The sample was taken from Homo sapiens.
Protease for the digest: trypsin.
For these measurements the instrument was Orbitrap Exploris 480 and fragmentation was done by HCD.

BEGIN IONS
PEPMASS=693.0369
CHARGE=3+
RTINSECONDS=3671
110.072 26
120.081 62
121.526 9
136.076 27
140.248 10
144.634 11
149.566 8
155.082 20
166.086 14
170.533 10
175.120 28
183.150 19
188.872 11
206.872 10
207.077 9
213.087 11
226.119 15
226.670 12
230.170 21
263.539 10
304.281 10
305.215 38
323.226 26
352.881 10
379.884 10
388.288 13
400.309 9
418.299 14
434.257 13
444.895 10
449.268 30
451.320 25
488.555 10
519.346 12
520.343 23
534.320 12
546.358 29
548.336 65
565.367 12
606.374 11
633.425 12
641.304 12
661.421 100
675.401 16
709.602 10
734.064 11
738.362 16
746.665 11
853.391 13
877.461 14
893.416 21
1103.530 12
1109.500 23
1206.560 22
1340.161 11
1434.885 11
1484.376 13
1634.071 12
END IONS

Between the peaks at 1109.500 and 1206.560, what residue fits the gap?
The residue matching the gap of 97.060 is proline (P), residue mass 97.053.

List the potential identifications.
[TMTpro]-GSVLPLPGAQDTVTC[Methylthio]IR
Certainty: 0.99
Alternative assignments: none found

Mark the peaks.
mz,ion
661.421,b4
548.336,b3
305.215,intact tag
449.268,b2
175.120,y1
1109.500,y10
520.343,a3
1206.560,y11
738.362,y6
226.119,int(PGA)
853.391,y7
633.425,a4

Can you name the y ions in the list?
y1, y6, y7, y10 and y11.

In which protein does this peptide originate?
DNA-directed RNA polymerase I subunit RPA12 (POLR1H, Q9P1U0), residues 24 to 40.

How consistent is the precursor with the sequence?
Error -6.9 ppm vs. calculated m/z 693.0417.

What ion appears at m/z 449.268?
The identity of the m/z 449.268 peak is b2: the first 2 residues (GS), charge 1+.